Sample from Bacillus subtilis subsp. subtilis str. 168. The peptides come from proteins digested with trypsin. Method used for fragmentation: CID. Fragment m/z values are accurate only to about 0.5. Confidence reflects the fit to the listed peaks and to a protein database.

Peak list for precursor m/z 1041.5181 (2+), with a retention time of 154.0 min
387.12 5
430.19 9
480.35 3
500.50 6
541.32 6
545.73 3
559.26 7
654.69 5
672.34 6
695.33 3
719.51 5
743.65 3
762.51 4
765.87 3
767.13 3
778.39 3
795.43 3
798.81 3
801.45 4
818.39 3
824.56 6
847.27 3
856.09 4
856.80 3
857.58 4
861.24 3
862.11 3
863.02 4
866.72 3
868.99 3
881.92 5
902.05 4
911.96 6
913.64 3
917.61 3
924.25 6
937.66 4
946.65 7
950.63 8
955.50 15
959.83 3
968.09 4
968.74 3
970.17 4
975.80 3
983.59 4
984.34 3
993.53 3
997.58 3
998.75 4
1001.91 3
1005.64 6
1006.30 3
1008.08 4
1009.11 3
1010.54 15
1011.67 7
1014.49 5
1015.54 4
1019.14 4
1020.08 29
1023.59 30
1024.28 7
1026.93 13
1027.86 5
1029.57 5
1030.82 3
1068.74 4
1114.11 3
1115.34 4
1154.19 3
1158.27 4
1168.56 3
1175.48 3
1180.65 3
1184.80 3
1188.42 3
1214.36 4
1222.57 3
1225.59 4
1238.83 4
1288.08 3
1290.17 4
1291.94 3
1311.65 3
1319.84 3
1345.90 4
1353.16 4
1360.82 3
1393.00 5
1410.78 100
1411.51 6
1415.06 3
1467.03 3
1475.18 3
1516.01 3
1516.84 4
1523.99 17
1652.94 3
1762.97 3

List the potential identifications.
[Carbamyl]-ESGLEIPNMTTFMQSLIK
Certainty: probable

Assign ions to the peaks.
b4 430.19
b5-18 541.32
b5 559.26
b6 672.34
y6 719.51
y8-17 950.63
y17^2 955.50
b9 1014.49
b9 M+1 1015.54
y12 1410.78
y13 1523.99
y14 1652.94

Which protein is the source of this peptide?
Repressor Rok (rok, O34857), residues 147 to 164.

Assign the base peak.
The peak at m/z 1410.78 belongs to y12, i.e. the last 12 residues (PNMTTFMQSLIK), charge 1+.

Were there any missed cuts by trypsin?
No missed cleavages.

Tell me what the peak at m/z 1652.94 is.
m/z 1652.94 represents y14, namely the last 14 residues (EIPNMTTFMQSLIK), charge 1+.